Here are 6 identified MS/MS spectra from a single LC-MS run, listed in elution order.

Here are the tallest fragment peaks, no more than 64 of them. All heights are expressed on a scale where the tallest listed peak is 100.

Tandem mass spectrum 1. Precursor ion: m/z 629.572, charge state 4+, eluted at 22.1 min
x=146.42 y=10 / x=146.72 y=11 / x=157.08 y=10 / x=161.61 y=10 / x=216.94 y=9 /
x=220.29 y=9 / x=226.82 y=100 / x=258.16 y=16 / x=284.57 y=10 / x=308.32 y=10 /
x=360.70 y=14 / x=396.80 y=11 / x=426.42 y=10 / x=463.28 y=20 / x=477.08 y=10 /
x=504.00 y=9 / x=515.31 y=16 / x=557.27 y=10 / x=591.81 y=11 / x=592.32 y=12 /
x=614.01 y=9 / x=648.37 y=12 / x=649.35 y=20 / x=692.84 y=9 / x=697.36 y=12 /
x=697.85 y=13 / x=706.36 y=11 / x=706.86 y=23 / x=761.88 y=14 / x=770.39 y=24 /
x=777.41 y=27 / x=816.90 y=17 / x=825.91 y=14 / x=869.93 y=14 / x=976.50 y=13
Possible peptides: {"[+304.2071]-SAQ[+0.9840]GAGAQQTQGGGQRPDSRPR": 0.90}
Mods: a TMTpro tag on the N-terminus and deamidation on Q3; Chemical formula: C94[13C]7H168N36[15N]2O37; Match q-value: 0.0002; Precursor neutral mass: 2514.259 Da
Assignments:
x=146.42 y=10 [?] / x=146.72 y=11 [?] / x=157.08 y=10 [?] / x=161.61 y=10 [?] / x=216.94 y=9 [?] /
x=220.29 y=9 [?] / x=226.82 y=100 [?] / x=258.16 y=16 [y4++] / x=284.57 y=10 [?] / x=308.32 y=10 [?] /
x=360.70 y=14 [?] / x=396.80 y=11 [?] / x=426.42 y=10 [?] / x=463.28 y=20 [b2] / x=477.08 y=10 [?] /
x=504.00 y=9 [?] / x=515.31 y=16 [y4] / x=557.27 y=10 [?] / x=591.81 y=11 [y11++] / x=592.32 y=12 [y11++ iso1] /
x=614.01 y=9 [?] / x=648.37 y=12 [?] / x=649.35 y=20 [b4] / x=692.84 y=9 [?] / x=697.36 y=12 [y13-H2O++] /
x=697.85 y=13 [y13-NH3++] / x=706.36 y=11 [y13++] / x=706.86 y=23 [?] / x=761.88 y=14 [y14-NH3++] / x=770.39 y=24 [y14++] /
x=777.41 y=27 [b6] / x=816.90 y=17 [?] / x=825.91 y=14 [y15-NH3++] / x=869.93 y=14 [y16++] / x=976.50 y=13 [b8]

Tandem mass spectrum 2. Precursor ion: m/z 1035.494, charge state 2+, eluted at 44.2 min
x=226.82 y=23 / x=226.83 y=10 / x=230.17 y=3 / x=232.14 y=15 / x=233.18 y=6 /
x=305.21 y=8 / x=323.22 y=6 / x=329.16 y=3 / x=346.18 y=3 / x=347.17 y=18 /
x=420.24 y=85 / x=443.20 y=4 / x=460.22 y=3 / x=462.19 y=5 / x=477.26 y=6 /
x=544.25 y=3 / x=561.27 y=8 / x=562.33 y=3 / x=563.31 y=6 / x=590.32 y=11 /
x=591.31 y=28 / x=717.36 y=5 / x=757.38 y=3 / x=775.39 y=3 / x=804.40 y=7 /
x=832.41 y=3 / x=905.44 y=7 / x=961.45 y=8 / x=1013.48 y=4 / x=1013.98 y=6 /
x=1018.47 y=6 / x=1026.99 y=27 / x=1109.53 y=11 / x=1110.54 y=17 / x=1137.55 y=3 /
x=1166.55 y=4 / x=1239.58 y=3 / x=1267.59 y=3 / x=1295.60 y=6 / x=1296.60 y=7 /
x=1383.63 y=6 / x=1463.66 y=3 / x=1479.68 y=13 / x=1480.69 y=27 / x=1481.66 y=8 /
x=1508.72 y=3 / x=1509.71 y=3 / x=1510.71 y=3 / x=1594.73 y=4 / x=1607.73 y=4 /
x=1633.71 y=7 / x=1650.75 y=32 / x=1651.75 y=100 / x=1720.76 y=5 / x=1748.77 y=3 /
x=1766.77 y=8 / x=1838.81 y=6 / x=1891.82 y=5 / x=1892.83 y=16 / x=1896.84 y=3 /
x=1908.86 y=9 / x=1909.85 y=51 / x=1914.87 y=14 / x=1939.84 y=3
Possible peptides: {"[+304.2071]-N[+0.9840]GNPSGEGFTSGVTNNGR": 0.99}
Mods: a TMTpro tag on the N-terminus and deamidation on N1; Chemical formula: C78[13C]7H133N25[15N]2O33; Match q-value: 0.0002; Precursor neutral mass: 2068.973 Da
Assignments:
x=226.82 y=23 [?] / x=226.83 y=10 [?] / x=230.17 y=3 [?] / x=232.14 y=15 [y2] / x=233.18 y=6 [?] /
x=305.21 y=8 [tag ion] / x=323.22 y=6 [?] / x=329.16 y=3 [y3-NH3] / x=346.18 y=3 [y3] / x=347.17 y=18 [?] /
x=420.24 y=85 [b1] / x=443.20 y=4 [y4-NH3] / x=460.22 y=3 [y4] / x=462.19 y=5 [?] / x=477.26 y=6 [b2] /
x=544.25 y=3 [y5-NH3] / x=561.27 y=8 [y5] / x=562.33 y=3 [?] / x=563.31 y=6 [a3] / x=590.32 y=11 [?] /
x=591.31 y=28 [b3] / x=717.36 y=5 [y7] / x=757.38 y=3 [b5-H2O] / x=775.39 y=3 [b5] / x=804.40 y=7 [y8] /
x=832.41 y=3 [b6] / x=905.44 y=7 [y9] / x=961.45 y=8 [b7] / x=1013.48 y=4 [?] / x=1013.98 y=6 [?] /
x=1018.47 y=6 [b8] / x=1026.99 y=27 [precursor-NH3++] / x=1109.53 y=11 [y11] / x=1110.54 y=17 [?] / x=1137.55 y=3 [?] /
x=1166.55 y=4 [?] / x=1239.58 y=3 [?] / x=1267.59 y=3 [?] / x=1295.60 y=6 [y13] / x=1296.60 y=7 [y13 iso1] /
x=1383.63 y=6 [?] / x=1463.66 y=3 [?] / x=1479.68 y=13 [y15] / x=1480.69 y=27 [?] / x=1481.66 y=8 [?] /
x=1508.72 y=3 [?] / x=1509.71 y=3 [b13] / x=1510.71 y=3 [b13 iso1] / x=1594.73 y=4 [?] / x=1607.73 y=4 [?] /
x=1633.71 y=7 [y17-NH3] / x=1650.75 y=32 [y17] / x=1651.75 y=100 [?] / x=1720.76 y=5 [?] / x=1748.77 y=3 [?] /
x=1766.77 y=8 [?] / x=1838.81 y=6 [?] / x=1891.82 y=5 [?] / x=1892.83 y=16 [?] / x=1896.84 y=3 [?] /
x=1908.86 y=9 [?] / x=1909.85 y=51 [?] / x=1914.87 y=14 [?] / x=1939.84 y=3 [?]

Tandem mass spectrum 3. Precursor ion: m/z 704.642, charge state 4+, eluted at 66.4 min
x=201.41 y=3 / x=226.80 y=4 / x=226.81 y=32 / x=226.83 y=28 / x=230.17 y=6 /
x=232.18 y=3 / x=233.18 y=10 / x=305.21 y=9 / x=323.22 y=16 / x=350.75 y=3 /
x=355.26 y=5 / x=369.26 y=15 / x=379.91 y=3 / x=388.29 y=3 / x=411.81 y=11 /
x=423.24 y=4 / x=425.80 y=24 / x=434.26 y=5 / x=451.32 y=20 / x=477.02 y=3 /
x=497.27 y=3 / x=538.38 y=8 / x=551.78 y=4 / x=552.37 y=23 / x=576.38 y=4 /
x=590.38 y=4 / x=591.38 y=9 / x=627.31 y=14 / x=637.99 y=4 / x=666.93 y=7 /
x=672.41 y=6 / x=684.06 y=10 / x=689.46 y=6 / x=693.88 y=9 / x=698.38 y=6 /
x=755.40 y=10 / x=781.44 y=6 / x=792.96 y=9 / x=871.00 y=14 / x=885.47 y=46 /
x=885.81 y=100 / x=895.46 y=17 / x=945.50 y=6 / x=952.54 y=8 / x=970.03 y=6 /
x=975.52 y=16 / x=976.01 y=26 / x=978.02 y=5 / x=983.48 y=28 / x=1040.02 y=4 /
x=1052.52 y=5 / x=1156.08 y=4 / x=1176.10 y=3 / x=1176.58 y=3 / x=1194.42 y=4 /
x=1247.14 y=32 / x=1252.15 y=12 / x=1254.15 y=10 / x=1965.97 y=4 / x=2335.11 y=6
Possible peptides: {"[+304.2071]-K[+304.2071]LPGVTQTEVGYMGGDTK[+304.2071] plus a sodium ion in place of a proton (+21.982 Da), site not determined": 0.90}
Precursor neutral mass: 2814.539 Da
Assignments:
x=201.41 y=3 [?] / x=226.80 y=4 [?] / x=226.81 y=32 [?] / x=226.83 y=28 [?] / x=230.17 y=6 [?] /
x=232.18 y=3 [?] / x=233.18 y=10 [?] / x=305.21 y=9 [tag ion] / x=323.22 y=16 [?] / x=350.75 y=3 [?] /
x=355.26 y=5 [?] / x=369.26 y=15 [b1++] / x=379.91 y=3 [?] / x=388.29 y=3 [?] / x=411.81 y=11 [?] /
x=423.24 y=4 [?] / x=425.80 y=24 [b2++] / x=434.26 y=5 [?] / x=451.32 y=20 [y1] / x=477.02 y=3 [?] /
x=497.27 y=3 [?] / x=538.38 y=8 [?] / x=551.78 y=4 [?] / x=552.37 y=23 [y2] / x=576.38 y=4 [?] /
x=590.38 y=4 [?] / x=591.38 y=9 [?] / x=627.31 y=14 [?] / x=637.99 y=4 [?] / x=666.93 y=7 [b7++] /
x=672.41 y=6 [?] / x=684.06 y=10 [?] / x=689.46 y=6 [?] / x=693.88 y=9 [?] / x=698.38 y=6 [?] /
x=755.40 y=10 [?] / x=781.44 y=6 [y5] / x=792.96 y=9 [b9++] / x=871.00 y=14 [b11++] / x=885.47 y=46 [?] /
x=885.81 y=100 [?] / x=895.46 y=17 [?] / x=945.50 y=6 [?] / x=952.54 y=8 [b12++] / x=970.03 y=6 [?] /
x=975.52 y=16 [?] / x=976.01 y=26 [?] / x=978.02 y=5 [?] / x=983.48 y=28 [y16++] / x=1040.02 y=4 [y17++] /
x=1052.52 y=5 [?] / x=1156.08 y=4 [?] / x=1176.10 y=3 [?] / x=1176.58 y=3 [?] / x=1194.42 y=4 [?] /
x=1247.14 y=32 [?] / x=1252.15 y=12 [?] / x=1254.15 y=10 [?] / x=1965.97 y=4 [y16] / x=2335.11 y=6 [?]

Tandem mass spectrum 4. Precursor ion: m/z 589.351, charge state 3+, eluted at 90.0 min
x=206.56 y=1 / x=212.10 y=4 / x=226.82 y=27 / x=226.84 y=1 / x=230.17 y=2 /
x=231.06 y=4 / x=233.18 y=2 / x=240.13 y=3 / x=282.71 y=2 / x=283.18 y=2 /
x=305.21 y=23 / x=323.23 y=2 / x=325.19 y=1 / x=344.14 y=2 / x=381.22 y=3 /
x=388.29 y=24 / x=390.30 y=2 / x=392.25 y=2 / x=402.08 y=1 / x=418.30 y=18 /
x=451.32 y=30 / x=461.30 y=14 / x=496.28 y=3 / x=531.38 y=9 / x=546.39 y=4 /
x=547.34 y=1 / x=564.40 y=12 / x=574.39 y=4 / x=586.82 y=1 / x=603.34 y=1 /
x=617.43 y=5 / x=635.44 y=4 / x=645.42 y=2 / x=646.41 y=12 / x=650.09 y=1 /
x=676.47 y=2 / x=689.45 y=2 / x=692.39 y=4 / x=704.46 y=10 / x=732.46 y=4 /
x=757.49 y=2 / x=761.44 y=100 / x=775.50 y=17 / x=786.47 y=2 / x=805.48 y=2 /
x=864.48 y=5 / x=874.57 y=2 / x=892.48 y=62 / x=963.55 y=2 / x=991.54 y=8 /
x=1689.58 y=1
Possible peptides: {"[+304.2071]-LIDDMVAS[-18.0106]ALK[+304.2071]": 0.90}
Mods: a TMTpro tag on the N-terminus, dehydration on S8 and a TMTpro tag on K11; Chemical formula: C67[13C]14H138N14[15N]4O22S; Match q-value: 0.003; Precursor neutral mass: 1765.031 Da
Assignments:
x=206.56 y=1 [?] / x=212.10 y=4 [internal AS[-18.0106]A] / x=226.82 y=27 [?] / x=226.84 y=1 [?] / x=230.17 y=2 [?] /
x=231.06 y=4 [internal DD] / x=233.18 y=2 [?] / x=240.13 y=3 [internal VAS[-18.0106]] / x=282.71 y=2 [y2++] / x=283.18 y=2 [?] /
x=305.21 y=23 [tag ion] / x=323.23 y=2 [?] / x=325.19 y=1 [internal AS[-18.0106]AL] / x=344.14 y=2 [internal IDD] / x=381.22 y=3 [?] /
x=388.29 y=24 [?] / x=390.30 y=2 [a1] / x=392.25 y=2 [?] / x=402.08 y=1 [?] / x=418.30 y=18 [b1] /
x=451.32 y=30 [y1] / x=461.30 y=14 [?] / x=496.28 y=3 [?] / x=531.38 y=9 [b2] / x=546.39 y=4 [y2-H2O] /
x=547.34 y=1 [?] / x=564.40 y=12 [y2] / x=574.39 y=4 [?] / x=586.82 y=1 [?] / x=603.34 y=1 [?] /
x=617.43 y=5 [y3-H2O] / x=635.44 y=4 [y3] / x=645.42 y=2 [?] / x=646.41 y=12 [b3] / x=650.09 y=1 [?] /
x=676.47 y=2 [?] / x=689.45 y=2 [?] / x=692.39 y=4 [?] / x=704.46 y=10 [y4] / x=732.46 y=4 [?] /
x=757.49 y=2 [y5-H2O] / x=761.44 y=100 [b4] / x=775.50 y=17 [y5] / x=786.47 y=2 [?] / x=805.48 y=2 [?] /
x=864.48 y=5 [a5] / x=874.57 y=2 [y6] / x=892.48 y=62 [b5] / x=963.55 y=2 [a6] / x=991.54 y=8 [b6] /
x=1689.58 y=1 [?]

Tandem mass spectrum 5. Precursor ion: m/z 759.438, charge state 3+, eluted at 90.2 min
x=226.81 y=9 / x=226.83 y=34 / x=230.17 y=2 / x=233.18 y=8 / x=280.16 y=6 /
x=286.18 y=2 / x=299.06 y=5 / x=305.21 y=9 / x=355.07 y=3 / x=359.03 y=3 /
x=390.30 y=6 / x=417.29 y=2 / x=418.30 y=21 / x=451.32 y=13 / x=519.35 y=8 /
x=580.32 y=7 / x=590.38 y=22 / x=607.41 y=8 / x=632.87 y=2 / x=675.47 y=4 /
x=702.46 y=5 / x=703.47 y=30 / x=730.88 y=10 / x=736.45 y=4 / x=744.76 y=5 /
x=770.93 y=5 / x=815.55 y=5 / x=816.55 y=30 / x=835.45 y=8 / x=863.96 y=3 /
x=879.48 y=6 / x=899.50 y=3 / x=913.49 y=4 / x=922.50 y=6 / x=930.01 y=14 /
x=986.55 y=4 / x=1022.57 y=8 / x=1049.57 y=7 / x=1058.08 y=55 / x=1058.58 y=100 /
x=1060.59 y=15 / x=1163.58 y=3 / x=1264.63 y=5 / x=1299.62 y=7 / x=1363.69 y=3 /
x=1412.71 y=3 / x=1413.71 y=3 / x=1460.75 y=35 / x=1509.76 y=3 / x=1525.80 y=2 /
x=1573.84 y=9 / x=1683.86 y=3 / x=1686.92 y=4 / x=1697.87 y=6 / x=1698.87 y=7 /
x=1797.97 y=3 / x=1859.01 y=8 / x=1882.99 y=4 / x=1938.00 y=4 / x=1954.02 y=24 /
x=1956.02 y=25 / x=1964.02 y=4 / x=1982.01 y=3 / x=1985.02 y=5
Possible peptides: {"[+304.2071]-ITAILPVTEFEEGVK[+304.2071] plus a sodium ion in place of a proton (+21.982 Da), site not determined": 0.90}
Precursor neutral mass: 2275.292 Da
Assignments:
x=226.81 y=9 [?] / x=226.83 y=34 [?] / x=230.17 y=2 [?] / x=233.18 y=8 [?] / x=280.16 y=6 [?] /
x=286.18 y=2 [internal TAI] / x=299.06 y=5 [?] / x=305.21 y=9 [tag ion] / x=355.07 y=3 [?] / x=359.03 y=3 [?] /
x=390.30 y=6 [a1] / x=417.29 y=2 [?] / x=418.30 y=21 [b1] / x=451.32 y=13 [y1] / x=519.35 y=8 [b2] /
x=580.32 y=7 [?] / x=590.38 y=22 [b3] / x=607.41 y=8 [y3] / x=632.87 y=2 [?] / x=675.47 y=4 [a4] /
x=702.46 y=5 [?] / x=703.47 y=30 [b4] / x=730.88 y=10 [y10++] / x=736.45 y=4 [y4] / x=744.76 y=5 [?] /
x=770.93 y=5 [?] / x=815.55 y=5 [?] / x=816.55 y=30 [b5] / x=835.45 y=8 [y12-NH3++] / x=863.96 y=3 [?] /
x=879.48 y=6 [y13++] / x=899.50 y=3 [?] / x=913.49 y=4 [?] / x=922.50 y=6 [?] / x=930.01 y=14 [y14++] /
x=986.55 y=4 [?] / x=1022.57 y=8 [?] / x=1049.57 y=7 [?] / x=1058.08 y=55 [?] / x=1058.58 y=100 [?] /
x=1060.59 y=15 [?] / x=1163.58 y=3 [y7] / x=1264.63 y=5 [y8] / x=1299.62 y=7 [?] / x=1363.69 y=3 [y9] /
x=1412.71 y=3 [?] / x=1413.71 y=3 [?] / x=1460.75 y=35 [y10] / x=1509.76 y=3 [?] / x=1525.80 y=2 [?] /
x=1573.84 y=9 [y11] / x=1683.86 y=3 [?] / x=1686.92 y=4 [y12] / x=1697.87 y=6 [?] / x=1698.87 y=7 [?] /
x=1797.97 y=3 [?] / x=1859.01 y=8 [y14] / x=1882.99 y=4 [?] / x=1938.00 y=4 [?] / x=1954.02 y=24 [?] /
x=1956.02 y=25 [?] / x=1964.02 y=4 [?] / x=1982.01 y=3 [?] / x=1985.02 y=5 [?]

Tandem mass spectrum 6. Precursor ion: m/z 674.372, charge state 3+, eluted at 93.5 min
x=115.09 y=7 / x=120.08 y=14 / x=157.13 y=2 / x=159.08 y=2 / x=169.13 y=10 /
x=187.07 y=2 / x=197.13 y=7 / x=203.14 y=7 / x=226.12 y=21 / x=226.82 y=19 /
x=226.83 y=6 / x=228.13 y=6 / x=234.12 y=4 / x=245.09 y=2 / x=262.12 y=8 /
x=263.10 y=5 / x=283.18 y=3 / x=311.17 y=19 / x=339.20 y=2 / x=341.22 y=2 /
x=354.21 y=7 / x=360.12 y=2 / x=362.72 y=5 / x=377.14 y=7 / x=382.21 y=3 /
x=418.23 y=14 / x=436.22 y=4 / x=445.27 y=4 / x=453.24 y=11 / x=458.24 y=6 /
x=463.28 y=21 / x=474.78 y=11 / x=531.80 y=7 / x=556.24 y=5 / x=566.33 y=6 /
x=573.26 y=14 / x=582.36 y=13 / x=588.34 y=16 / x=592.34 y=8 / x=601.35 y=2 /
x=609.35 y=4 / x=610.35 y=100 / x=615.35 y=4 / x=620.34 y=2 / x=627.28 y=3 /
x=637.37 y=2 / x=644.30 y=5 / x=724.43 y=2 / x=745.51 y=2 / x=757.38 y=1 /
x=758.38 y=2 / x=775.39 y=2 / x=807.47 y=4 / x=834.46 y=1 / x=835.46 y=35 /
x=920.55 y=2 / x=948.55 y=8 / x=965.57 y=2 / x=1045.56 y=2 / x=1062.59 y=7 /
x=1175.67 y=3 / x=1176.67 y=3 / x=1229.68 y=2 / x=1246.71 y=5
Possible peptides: {"[+304.2071]-GTFPQLNLAPVNFDAL": 0.99}
Mods: a TMTpro tag on the N-terminus; Chemical formula: C88[13C]7H146N20[15N]2O26; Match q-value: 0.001; Precursor neutral mass: 2020.094 Da
Assignments:
x=115.09 y=7 [?] / x=120.08 y=14 [imm F] / x=157.13 y=2 [?] / x=159.08 y=2 [internal DA-CO] / x=169.13 y=10 [internal PV-CO] /
x=187.07 y=2 [internal DA] / x=197.13 y=7 [internal PV] / x=203.14 y=7 [y2] / x=226.12 y=21 [internal PQ] / x=226.82 y=19 [?] /
x=226.83 y=6 [?] / x=228.13 y=6 [internal LN] / x=234.12 y=4 [internal NF-CO] / x=245.09 y=2 [?] / x=262.12 y=8 [internal NF] /
x=263.10 y=5 [internal FD] / x=283.18 y=3 [?] / x=311.17 y=19 [internal PVN] / x=339.20 y=2 [internal PQL] / x=341.22 y=2 [internal LNL] /
x=354.21 y=7 [?] / x=360.12 y=2 [?] / x=362.72 y=5 [?] / x=377.14 y=7 [internal NFD] / x=382.21 y=3 [internal APVN] /
x=418.23 y=14 [?] / x=436.22 y=4 [?] / x=445.27 y=4 [b2-H2O] / x=453.24 y=11 [internal PQLN] / x=458.24 y=6 [internal PVNF] /
x=463.28 y=21 [b2] / x=474.78 y=11 [?] / x=531.80 y=7 [?] / x=556.24 y=5 [?] / x=566.33 y=6 [internal PQLNL] /
x=573.26 y=14 [internal PVNFD] / x=582.36 y=13 [a3] / x=588.34 y=16 [?] / x=592.34 y=8 [b3-H2O] / x=601.35 y=2 [?] /
x=609.35 y=4 [?] / x=610.35 y=100 [b3] / x=615.35 y=4 [?] / x=620.34 y=2 [?] / x=627.28 y=3 [?] /
x=637.37 y=2 [internal PQLNLA] / x=644.30 y=5 [internal PVNFDA] / x=724.43 y=2 [?] / x=745.51 y=2 [?] / x=757.38 y=1 [y7-H2O] /
x=758.38 y=2 [?] / x=775.39 y=2 [y7] / x=807.47 y=4 [a5] / x=834.46 y=1 [?] / x=835.46 y=35 [b5] /
x=920.55 y=2 [a6] / x=948.55 y=8 [b6] / x=965.57 y=2 [?] / x=1045.56 y=2 [b7-NH3] / x=1062.59 y=7 [b7] /
x=1175.67 y=3 [b8] / x=1176.67 y=3 [b8 iso1] / x=1229.68 y=2 [b9-NH3] / x=1246.71 y=5 [b9]

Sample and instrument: Peptides were produced with trypsin as the protease. Mass spectrometer used: Orbitrap Fusion Lumos.